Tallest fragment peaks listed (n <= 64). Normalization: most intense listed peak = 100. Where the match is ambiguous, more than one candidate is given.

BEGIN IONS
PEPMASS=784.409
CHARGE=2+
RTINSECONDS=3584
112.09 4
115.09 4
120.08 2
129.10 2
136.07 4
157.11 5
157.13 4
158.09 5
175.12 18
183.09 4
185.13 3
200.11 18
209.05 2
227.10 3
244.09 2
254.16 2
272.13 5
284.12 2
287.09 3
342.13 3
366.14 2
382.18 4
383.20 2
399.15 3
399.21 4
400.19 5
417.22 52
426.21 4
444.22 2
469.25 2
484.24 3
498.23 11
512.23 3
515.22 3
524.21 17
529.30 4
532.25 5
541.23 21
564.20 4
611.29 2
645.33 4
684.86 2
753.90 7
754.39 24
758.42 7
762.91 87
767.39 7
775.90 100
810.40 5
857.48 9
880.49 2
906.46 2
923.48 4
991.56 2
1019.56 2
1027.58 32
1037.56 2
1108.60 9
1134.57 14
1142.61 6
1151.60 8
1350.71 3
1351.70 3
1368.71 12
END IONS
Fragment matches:
ion	m/z
y1 +R	175.12
y3 +QN	417.22
y4 +D	532.25
y5 +I	645.33
y6 +L	758.42
y7 +V	857.48
y9 +GI	1027.58
y10 +D	1142.61
y12 +PE	1368.71
y12^2	684.86
b1 +[+43.0058]-R	200.11
b3 +PE	426.21
b4 +D	541.23
b7 +GIV	810.40
b8 +L	923.48
b10 +ID	1151.60
y1-H2O	157.11
y1-NH3	158.09
y2-NH3	272.13
y3-H2O	399.21
y3-NH3	400.19
y4-NH3	515.22
y12-H2O	1350.71
y12-NH3	1351.70
b4-NH3	524.21
b8-NH3	906.46
b9-NH3	1019.56
b10-NH3	1134.57
precursor-NH3^2	775.90
internal PE	227.10
internal DQ	244.09
internal PED	342.13
internal PEDGI	512.23
immonium R-NH3	112.09
Leading candidate: [+43.0058]-RPEDGIVLIDQNR
Assignment confidence: very likely
Modified residues: carbamylation on the N-terminus
Formula: C65H110N22O23
Theoretical neutral mass: 1566.8114 Da
Backbone bonds with an ion: 9 of 12
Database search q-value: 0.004

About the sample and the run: Biological source: Nitrospira moscoviensis. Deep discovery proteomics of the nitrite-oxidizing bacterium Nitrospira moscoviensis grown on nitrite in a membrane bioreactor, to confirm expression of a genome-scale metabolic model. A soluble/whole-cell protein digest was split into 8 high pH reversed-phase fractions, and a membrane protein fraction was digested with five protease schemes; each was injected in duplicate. Conditions of this sample: run type: fraction series; strain: M-1; genome: NZ_CP011801.1; material: cells; medium: NOB mineral salts medium with nitrite; setting: membrane bioreactor, steady state; extract: soluble protein fraction, high pH reversed-phase fractionated; fraction: high pH fraction 3. Proteolytic enzyme: trypsin. The instrument in this experiment was Q Exactive.